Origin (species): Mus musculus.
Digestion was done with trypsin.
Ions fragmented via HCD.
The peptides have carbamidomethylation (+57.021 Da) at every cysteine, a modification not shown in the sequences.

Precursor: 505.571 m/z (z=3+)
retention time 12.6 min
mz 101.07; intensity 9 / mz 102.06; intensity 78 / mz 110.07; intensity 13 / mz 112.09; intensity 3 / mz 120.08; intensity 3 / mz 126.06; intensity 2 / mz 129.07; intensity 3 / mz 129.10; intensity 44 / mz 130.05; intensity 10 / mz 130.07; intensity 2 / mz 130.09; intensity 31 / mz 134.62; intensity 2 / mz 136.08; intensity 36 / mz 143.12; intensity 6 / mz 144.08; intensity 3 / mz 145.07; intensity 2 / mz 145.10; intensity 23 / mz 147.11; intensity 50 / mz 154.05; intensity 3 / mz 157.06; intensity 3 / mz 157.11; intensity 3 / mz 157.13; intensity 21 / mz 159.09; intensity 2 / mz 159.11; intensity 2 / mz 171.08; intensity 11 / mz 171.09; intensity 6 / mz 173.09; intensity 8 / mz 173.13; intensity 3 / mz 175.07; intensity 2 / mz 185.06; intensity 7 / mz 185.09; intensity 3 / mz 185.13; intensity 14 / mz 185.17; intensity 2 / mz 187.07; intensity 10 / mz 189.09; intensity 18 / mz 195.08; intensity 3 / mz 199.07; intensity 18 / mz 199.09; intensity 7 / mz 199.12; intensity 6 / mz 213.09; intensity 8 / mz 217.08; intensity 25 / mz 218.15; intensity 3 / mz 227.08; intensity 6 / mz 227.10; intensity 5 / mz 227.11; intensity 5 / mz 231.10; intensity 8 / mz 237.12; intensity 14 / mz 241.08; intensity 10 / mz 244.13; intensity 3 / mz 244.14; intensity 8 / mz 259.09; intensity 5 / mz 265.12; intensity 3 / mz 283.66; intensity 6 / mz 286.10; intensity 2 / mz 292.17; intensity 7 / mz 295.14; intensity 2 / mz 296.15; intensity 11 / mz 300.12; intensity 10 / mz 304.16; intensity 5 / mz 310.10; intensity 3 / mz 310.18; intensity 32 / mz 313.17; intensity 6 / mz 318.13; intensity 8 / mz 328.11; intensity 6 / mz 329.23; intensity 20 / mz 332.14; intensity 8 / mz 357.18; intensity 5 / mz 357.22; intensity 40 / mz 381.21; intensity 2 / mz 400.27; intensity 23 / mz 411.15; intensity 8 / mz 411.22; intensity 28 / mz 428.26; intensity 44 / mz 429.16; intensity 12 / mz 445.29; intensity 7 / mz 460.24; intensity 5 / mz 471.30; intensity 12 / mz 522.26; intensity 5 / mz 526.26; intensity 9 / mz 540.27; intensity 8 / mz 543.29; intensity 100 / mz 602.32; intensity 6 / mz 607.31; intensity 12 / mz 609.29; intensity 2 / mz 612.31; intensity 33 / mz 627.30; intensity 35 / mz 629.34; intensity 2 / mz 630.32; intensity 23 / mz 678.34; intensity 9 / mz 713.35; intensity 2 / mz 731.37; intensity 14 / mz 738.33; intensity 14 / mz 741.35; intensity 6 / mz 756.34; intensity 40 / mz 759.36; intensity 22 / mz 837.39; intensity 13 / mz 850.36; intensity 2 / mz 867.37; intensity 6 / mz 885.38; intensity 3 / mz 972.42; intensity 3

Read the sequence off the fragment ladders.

Precursor at m/z 505.571 and 3+, hence neutral mass 1513.691 Da.

The y ions, taken from the C-terminus, build up from water plus a proton (19.018):
y1 147.11: +128.09 = K
y2 310.18: +163.07 = Y
y3 411.22: +101.04 = T
y4 540.27: +129.05 = E
y5 627.30: +87.03 = S
y6 756.34: +129.04 = E
y7 885.38: +129.04 = E
y8 972.42: +87.04 = S
The gap from the last y ion to the whole peptide (MH+) is 542.28, which corresponds to an unassigned stretch

b ladder, read from the N-terminal end, beginning with a proton (1.007):
b2 244.14: +243.13 = tentatively D + K, or R + S, order unknown
b3 357.22: +113.08 = L/I
b4 428.26: +71.04 = A
b5 543.29: +115.03 = D
b6 630.32: +87.03 = S
b7 759.36: +129.04 = E

From these steps alone: [gap 243.13]LADSEESETYK. Each L may be isoleucine.

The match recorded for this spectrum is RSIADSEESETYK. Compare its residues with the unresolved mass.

RS weighs 243.133, for the gap of 243.13.
Peptide mass: 1513.690 Da (calculated).

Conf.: confident
Marked peaks: 543.29 b5, 102.06 E immonium, 147.11 y1, 129.10 y1-H2O, 428.26 b4, 357.22 b3, 756.34 y6, 136.08 Y immonium, 627.30 y5, 612.31 b6-H2O, 310.18 y2, 130.09 y1-NH3, 411.22 y3, 217.08 int SE, 630.32 b6, 400.27 a4, 759.36 b7, 157.13 int IA-CO, 329.23 a3, 189.09 int SE-CO, 199.07 int SE-H2O, 237.12 int TY-CO, 738.33 y6-H2O, 185.13 int IA, 731.37 a7, 300.12 int SET-H2O, 187.07 int AD, 241.08 int EE-H2O, 526.26 b5-NH3, 244.14 b2, 213.09 int ET-H2O, 318.13 int SET, 540.27 y4, 231.10 int ET, 292.17 y2-H2O, 867.37 y7-H2O, 741.35 b7-H2O, 602.32 a6, 259.09 int EE, 522.26 y4-H2O, 227.11 b2-NH3, 265.12 int TY, 885.38 y7, 972.42 y8, 112.09 R-NH3 immonium, 609.29 y5-H2O